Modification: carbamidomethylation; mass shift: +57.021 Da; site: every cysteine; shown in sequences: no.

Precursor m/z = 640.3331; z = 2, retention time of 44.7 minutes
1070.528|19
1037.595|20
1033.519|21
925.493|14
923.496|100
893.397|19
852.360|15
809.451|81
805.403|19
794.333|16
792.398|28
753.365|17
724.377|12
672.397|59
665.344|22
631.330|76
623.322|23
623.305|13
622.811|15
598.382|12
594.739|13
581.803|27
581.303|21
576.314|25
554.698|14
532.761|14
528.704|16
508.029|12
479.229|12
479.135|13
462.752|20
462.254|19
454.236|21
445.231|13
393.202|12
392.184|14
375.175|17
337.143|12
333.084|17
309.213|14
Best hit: ENLNHDAIVVR (confidence 0.65)
Observed mass: 1278.652 Da
Ions assigned:
- 462.254: y8++
- 462.752: y8++ isotope
- 479.229: NLNH internal
- 631.330: precursor-H2O++
- 672.397: y6
- 794.333: b7
- 809.451: y7
- 923.496: y8

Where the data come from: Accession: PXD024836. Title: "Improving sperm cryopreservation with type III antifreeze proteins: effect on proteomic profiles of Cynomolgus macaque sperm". Recorded for this sample: organism: Macaca fascicularis; material: sperm. Enzyme used for proteolysis: trypsin. Mass spectrometer: timsTOF Pro.